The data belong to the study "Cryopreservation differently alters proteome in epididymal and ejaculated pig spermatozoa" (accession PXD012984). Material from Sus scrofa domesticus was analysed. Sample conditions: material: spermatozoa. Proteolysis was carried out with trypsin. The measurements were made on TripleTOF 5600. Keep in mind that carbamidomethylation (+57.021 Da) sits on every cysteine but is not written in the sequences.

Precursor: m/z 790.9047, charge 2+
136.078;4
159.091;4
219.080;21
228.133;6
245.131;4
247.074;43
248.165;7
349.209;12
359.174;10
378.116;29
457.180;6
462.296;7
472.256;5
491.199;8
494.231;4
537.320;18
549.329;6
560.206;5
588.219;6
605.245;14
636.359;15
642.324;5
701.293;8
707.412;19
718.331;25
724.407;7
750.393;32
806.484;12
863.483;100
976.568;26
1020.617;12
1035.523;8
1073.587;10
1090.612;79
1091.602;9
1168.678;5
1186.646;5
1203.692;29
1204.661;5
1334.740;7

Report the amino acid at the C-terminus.
Lysine, written K.

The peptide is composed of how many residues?
14 residues.

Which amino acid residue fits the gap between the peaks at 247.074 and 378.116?
The gap comes to 131.042. The residue that fits is methionine (M), residue mass 131.040.

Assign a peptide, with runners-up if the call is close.
DMMLNIINSSITTK, almost certain, 99%

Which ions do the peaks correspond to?
- 219.080: a2
- 228.133: internal LN
- 245.131: internal ML
- 247.074: b2
- 248.165: y2
- 349.209: y3
- 359.174: internal MLN
- 378.116: b3
- 462.296: y4
- 491.199: b4
- 549.329: y5
- 588.219: b5-NH3
- 605.245: b5
- 636.359: y6
- 701.293: b6-NH3
- 718.331: b6
- 750.393: y7
- 863.483: y8
- 976.568: y9
- 1073.587: y10-NH3
- 1090.612: y10
- 1203.692: y11
- 1334.740: y12

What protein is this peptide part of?
T-complex protein 1 subunit gamma (A0A480WDC3), residues 150 to 163 (not unique: other genes encoding it, 3).